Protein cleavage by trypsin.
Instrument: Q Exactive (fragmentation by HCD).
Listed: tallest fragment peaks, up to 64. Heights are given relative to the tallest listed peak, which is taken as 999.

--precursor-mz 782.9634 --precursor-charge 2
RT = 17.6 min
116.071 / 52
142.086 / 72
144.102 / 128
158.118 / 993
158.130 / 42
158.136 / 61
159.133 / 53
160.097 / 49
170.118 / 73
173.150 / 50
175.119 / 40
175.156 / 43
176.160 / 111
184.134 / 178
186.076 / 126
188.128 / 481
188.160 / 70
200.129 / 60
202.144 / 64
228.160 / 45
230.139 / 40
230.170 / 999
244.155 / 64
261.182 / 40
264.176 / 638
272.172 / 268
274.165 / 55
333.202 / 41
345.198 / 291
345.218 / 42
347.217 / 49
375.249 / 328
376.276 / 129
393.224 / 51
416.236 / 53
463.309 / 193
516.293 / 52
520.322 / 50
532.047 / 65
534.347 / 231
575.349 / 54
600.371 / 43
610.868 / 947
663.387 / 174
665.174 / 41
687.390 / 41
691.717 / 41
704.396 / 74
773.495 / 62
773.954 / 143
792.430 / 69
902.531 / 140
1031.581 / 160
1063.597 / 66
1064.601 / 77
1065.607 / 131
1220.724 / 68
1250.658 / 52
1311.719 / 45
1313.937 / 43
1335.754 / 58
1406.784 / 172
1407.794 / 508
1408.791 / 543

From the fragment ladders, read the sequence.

Precursor at m/z 782.9634 and 2+, hence neutral mass 1563.912 Da.

y ladder, read from the C-terminal end, beginning with water plus a proton (19.018):
y1 376.276: +357.258 = K(+229.16)
y2 463.309: +87.033 = S
y3 534.347: +71.038 = A
y4 663.387: +129.040 = E
y5 792.430: +129.043 = E
y7 1220.724: +428.294 = possibly A + K(+229.16)
MH+ minus the last y ion: 344.20 = D with the terminal +229.16

b series, reading in from the N-terminus, initial value a proton (1.007):
b1 345.198: +344.191 = D with the terminal +229.16
b2 416.236: +71.038 = A
b3 773.495: +357.259 = K(+229.16)
b4 902.531: +129.036 = E
b5 1031.581: +129.050 = E
The gap from the last b ion to the whole peptide (MH+, less water) is 515.33, which corresponds to an unresolved gap

The matching peptide is (tmt)-DAK(tmt)EEASK(tmt); 1563.908 Da is its calculated mass.

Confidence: very strong, 99%
Assignments:
- 230.170: intact tag
- 610.868: y7^2
- 345.198: b1
- 534.347: y3
- 463.309: y2
- 663.387: y4
- 1031.581: b5
- 773.954: p-H2O^2
- 902.531: b4
- 376.276: y1
- 792.430: y5
- 1220.724: y7
- 773.495: b3
- 575.349: y6^2
- 416.236: b2
- 516.293: b5^2
- 687.390: int AK(tmt)EE